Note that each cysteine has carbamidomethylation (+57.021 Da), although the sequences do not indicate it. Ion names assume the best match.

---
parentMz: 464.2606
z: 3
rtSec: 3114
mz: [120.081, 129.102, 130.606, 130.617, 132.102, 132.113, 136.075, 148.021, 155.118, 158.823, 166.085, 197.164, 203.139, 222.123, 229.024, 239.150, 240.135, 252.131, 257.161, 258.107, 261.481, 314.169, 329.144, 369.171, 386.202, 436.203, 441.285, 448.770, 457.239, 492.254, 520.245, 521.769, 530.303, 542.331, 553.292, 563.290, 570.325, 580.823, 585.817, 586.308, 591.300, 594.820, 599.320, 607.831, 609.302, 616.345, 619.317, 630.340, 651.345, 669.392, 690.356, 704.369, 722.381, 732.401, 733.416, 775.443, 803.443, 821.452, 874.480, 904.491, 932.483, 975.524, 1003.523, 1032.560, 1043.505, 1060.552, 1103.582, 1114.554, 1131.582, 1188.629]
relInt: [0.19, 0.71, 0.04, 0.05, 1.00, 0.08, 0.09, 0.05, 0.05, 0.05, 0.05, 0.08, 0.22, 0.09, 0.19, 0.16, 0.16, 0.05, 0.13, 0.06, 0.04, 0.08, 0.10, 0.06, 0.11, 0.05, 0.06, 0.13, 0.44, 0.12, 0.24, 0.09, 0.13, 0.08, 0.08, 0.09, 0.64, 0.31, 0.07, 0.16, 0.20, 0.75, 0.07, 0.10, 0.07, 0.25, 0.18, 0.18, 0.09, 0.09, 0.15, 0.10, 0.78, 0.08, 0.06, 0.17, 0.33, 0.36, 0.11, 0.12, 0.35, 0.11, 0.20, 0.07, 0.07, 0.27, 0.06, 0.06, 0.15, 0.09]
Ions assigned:
y1 132.102
y6 722.381
b10^2 594.820
b5 570.325
b4 457.239
y7 821.452
y7-H2O 803.443
y2 203.139
b2-H2O^2 120.081
b11^2 630.340
b2-H2O 239.150
b2-NH3 240.135
b10-NH3^2 586.308
b8^2 448.770
b2 257.161
b9^2 530.303
b3 386.202
y6-H2O 704.369
int QEA 329.144
b6 669.392
y5 651.345
b10 1188.629
imm Y 136.075
a5 542.331
b5-NH3 553.292
y3-H2O 314.169
b10-H2O^2 585.817
int QE 258.107
Top hit: KQEALVARYEAL
Reliability: 99%
Mods: none; Formula: C62H103N17O19; Bond coverage: 10 of 11; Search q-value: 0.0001; Stretches of unproven order: K1-Q2

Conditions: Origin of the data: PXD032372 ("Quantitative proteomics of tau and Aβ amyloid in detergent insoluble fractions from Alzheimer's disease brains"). The sample was obtained from Homo sapiens. Sample details: material: frontal cortex; clinical group: Alzheimer's disease. The sample was digested using Lys-N. Acquisition details: instrument Orbitrap Eclipse, fragmentation HCD.